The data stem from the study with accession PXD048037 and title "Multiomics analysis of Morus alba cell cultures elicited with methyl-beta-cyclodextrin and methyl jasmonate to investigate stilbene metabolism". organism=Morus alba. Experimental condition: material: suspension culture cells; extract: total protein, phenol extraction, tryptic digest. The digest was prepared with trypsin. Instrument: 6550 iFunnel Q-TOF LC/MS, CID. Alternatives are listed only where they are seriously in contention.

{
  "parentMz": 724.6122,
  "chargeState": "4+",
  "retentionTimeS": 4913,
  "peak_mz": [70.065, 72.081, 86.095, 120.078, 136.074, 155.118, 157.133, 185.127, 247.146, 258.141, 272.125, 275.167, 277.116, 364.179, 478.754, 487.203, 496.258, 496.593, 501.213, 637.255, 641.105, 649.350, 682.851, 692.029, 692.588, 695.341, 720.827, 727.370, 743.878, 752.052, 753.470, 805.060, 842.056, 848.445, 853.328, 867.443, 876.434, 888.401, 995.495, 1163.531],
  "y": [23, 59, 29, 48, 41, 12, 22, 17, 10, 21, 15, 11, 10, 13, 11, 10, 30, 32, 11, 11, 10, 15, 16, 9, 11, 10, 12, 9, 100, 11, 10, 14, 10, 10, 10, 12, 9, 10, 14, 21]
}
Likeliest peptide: ALGWDVTYGAEFVPSAEDHYTVIVQK
Posterior probability: 0.90
Could also be: none
Modifications: none
Molecular formula: C134H195N31O41
Monoisotopic mass: 2894.4127 Da
Error: +2.4 ppm
Intensity explained: 68%
Cleavages seen: 7 of 25
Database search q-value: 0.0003
Protein: Patellin-3 (L484_008304, W9RNQ0)
Location: 561-586
Fragment matches: y13^2 = 743.878, imm(V) = 72.081, imm(F) = 120.078, imm(Y) = 136.074, y13^3 M+1 = 496.593, y13^3 = 496.258, imm(L/I) = 86.095, imm(P) = 70.065, a2 = 157.133, b11 = 1163.531, y2-NH3 = 258.141, b2 = 185.127, y18^2 = 995.495, y20^3 = 752.052, PSAEDH internal = 637.255, y2 = 275.167, y12^2 = 695.341, EF internal = 277.116